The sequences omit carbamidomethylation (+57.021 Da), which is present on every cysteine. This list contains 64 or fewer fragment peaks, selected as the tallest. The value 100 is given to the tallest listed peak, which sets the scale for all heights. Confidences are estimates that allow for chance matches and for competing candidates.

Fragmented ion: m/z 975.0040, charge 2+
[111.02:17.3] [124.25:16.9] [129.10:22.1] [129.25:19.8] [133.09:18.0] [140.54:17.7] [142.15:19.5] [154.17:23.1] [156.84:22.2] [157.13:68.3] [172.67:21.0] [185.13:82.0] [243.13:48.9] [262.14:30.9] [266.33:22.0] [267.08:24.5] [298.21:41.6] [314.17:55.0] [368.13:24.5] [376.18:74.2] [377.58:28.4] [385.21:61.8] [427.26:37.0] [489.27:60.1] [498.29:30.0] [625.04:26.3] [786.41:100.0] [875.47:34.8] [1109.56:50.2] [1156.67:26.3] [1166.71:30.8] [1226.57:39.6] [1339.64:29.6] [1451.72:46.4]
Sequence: AIIEALDNSFAW(ox)LLNDK (0.70)
Precursor neutral mass: 1947.993 Da
Peak annotations: 262.14 -> y2, 376.18 -> y3, 489.27 -> y4, 875.47 -> y7, 1109.56 -> y9, 1451.72 -> y12, 185.13 -> b2, 298.21 -> b3, 427.26 -> b4, 498.29 -> b5, 129.10 -> y1-H2O, 786.41 -> y6-H2O, 157.13 -> a2, 243.13 -> int. IE, 314.17 -> int. IEA

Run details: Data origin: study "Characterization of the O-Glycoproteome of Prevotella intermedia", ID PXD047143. Organism: Prevotella intermedia ATCC 25611 = DSM 20706. Recorded for this sample: strain: ATCC 25611. Digestion enzyme: trypsin. Measurements were performed with Orbitrap Fusion Lumos as the instrument.